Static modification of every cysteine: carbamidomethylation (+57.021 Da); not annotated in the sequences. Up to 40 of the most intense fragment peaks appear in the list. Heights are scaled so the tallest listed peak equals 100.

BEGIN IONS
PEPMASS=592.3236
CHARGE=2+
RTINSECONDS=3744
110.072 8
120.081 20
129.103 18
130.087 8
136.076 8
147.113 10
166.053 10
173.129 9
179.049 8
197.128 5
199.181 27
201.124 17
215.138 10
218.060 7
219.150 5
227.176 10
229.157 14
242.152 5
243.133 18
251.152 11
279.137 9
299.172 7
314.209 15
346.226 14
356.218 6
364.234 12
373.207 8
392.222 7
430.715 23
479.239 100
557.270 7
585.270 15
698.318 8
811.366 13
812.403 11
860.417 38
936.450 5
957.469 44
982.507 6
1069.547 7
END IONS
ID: ILPPENFPEK, moderate
Measured neutral mass: 1182.633 Da
Fragment assignments: 147.113 y1, 373.207 y3, 860.417 y7, 430.715 y7 2+, 957.469 y8, 479.239 y8 2+, 227.176 b2, 129.103 y1-H2O, 130.087 y1-NH3, 199.181 a2, 585.270 internal PPENF, 120.081 immonium F

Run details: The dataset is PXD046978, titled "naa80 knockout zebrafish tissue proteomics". Organism of origin: Danio rerio. Tissue lysis in NP-40 buffer, reduction/alkylation, protein aggregation capture on magnetic beads, trypsin/LysC digestion, C18 desalting; nanoLC 50 cm C18, 195 min gradient, Orbitrap Exploris 480 DDA Top15 HCD. Sample conditions: material: gut; genotype: wild type. Cleaved with trypsin. The instrument in this experiment was Orbitrap Exploris 480; ions were fragmented by HCD.